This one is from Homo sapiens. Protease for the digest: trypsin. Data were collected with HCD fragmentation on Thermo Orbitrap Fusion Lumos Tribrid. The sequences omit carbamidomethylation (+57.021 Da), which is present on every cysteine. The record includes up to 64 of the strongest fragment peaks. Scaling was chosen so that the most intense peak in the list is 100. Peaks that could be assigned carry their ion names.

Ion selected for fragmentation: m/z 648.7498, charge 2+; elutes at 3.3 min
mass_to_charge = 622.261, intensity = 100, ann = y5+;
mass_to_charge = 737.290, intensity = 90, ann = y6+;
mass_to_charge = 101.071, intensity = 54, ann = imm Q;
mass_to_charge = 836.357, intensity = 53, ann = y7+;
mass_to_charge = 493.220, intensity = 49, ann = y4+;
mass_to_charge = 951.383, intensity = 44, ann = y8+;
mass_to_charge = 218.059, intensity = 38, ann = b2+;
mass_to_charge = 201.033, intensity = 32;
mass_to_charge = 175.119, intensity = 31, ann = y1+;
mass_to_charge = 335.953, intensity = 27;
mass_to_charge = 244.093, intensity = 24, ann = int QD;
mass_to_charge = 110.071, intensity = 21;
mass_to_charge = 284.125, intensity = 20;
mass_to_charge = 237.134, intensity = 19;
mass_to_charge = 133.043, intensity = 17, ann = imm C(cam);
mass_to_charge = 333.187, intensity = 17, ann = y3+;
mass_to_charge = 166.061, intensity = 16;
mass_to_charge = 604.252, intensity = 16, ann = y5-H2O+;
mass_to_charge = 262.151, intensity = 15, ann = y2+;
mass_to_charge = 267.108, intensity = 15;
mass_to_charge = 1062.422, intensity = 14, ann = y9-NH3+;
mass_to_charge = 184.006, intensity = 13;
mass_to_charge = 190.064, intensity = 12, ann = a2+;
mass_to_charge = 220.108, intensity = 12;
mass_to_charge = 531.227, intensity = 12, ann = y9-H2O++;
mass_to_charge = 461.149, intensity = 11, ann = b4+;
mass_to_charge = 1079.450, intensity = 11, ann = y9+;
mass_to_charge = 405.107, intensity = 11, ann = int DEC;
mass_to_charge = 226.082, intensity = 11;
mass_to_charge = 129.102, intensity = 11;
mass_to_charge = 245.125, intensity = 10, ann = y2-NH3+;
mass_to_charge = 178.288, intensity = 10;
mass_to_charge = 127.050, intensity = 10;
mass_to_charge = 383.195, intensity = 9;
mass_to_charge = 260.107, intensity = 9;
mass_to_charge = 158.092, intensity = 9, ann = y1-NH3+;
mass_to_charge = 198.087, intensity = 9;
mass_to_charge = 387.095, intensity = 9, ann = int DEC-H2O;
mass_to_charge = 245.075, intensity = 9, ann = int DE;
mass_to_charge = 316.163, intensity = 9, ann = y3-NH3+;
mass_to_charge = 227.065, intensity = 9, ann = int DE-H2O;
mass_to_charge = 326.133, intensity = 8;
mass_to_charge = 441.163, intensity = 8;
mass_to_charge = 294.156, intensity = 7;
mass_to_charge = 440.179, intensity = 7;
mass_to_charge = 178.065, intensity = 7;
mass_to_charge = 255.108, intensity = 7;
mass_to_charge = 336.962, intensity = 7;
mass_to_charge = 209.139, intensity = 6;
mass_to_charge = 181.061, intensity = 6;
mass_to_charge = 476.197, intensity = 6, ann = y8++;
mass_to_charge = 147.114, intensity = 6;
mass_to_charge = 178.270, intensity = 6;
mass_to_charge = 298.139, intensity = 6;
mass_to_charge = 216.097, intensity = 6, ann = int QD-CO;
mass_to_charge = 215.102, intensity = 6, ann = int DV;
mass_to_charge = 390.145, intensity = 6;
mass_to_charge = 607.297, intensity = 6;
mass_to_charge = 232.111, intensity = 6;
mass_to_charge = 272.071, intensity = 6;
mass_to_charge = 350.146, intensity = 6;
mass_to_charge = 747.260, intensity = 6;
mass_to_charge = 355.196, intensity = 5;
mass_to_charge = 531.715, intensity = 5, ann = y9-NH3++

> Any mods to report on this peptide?
Negative.

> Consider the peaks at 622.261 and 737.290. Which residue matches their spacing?
The spacing of 115.029 matches aspartate (D), whose residue mass is 115.027.

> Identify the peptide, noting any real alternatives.
* GCQDVDECASR	confident, 99%

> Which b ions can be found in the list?
b2 and b4.

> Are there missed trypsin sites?
It has none.